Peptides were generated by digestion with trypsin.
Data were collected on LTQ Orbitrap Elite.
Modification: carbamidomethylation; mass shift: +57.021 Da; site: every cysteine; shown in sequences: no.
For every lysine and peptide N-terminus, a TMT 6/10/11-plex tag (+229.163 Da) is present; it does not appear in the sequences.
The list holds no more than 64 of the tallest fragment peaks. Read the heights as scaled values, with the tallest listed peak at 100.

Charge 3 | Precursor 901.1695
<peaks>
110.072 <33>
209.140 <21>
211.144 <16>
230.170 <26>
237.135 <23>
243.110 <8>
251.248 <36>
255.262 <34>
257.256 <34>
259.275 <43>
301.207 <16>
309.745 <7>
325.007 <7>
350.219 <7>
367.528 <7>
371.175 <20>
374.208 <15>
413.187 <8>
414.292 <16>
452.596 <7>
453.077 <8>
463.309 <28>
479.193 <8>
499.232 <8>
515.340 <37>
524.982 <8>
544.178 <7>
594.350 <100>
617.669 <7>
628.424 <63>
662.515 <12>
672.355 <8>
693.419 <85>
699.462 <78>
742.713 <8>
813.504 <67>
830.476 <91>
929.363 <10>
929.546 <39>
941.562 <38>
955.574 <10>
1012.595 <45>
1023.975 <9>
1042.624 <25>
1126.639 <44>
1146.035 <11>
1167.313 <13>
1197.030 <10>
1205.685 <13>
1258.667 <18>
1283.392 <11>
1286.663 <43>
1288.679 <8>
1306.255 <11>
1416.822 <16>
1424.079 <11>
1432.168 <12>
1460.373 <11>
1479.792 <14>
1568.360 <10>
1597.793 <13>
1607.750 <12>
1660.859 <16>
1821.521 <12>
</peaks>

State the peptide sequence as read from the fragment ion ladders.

For the precursor at m/z 901.1695 in charge state 3+, the neutral mass is 2700.487 Da.

y series, C-terminal residue first, counted from water plus a proton (19.018):
y2 463.309: +444.291 = tentatively K(+229.16) + S, order unknown
y3 594.350: +131.041 = M
y4 693.419: +99.069 = V
y5 830.476: +137.057 = H
y6 929.546: +99.070 = V
y7 1042.624: +113.078 = L/I
y8 1205.685: +163.061 = Y
Delta (MH+ - last y): 1495.81 = an unresolved gap

b series, N-terminal end first, starting from the mass of a proton (1.007):
b1 301.207: +300.200 = A with the terminal +229.16
b2 414.292: +113.085 = L/I
b3 515.340: +101.048 = T
b4 628.424: +113.084 = L/I
b5 699.462: +71.038 = A
b6 813.504: +114.042 = N
b7 941.562: +128.058 = Q
b8 1012.595: +71.033 = A
b9 1126.639: +114.044 = N
b10 1286.663: +160.024 = C(+57.02)

Given the precursor mass, the b ion at 1286.663 and the y ion at 1205.685 break bonds that are 210.15 apart: tentatively L/I + P, order unknown

Partial sequence: ALTLANQANC<210.15>YLVHVM<444.291>. L stands for leucine or isoleucine, which have the same mass.

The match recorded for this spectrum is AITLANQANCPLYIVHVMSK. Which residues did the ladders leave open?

PL accounts for the 210.15 gap (calc. 210.137).
SK[+229.1629] accounts for the 444.291 gap (calc. 444.290).
The whole peptide comes to 2700.486 Da, against 2700.487 measured.

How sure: 99%
Matched peaks: 463.309 (y2), 594.350 (y3), 693.419 (y4), 830.476 (y5), 929.546 (y6), 1042.624 (y7), 1205.685 (y8), 301.207 (b1), 414.292 (b2), 515.340 (b3), 628.424 (b4), 699.462 (b5), 813.504 (b6), 941.562 (b7), 1012.595 (b8), 1126.639 (b9), 1286.663 (b10), 1479.792 (b12-NH3), 209.140 (internal VH-CO), 211.144 (internal PL), 237.135 (internal VH), 243.110 (internal NQ), 350.219 (internal IVH), 371.175 (internal CPL), 374.208 (internal PLY), 110.072 (imm(H)), 230.170 (cleaved tag)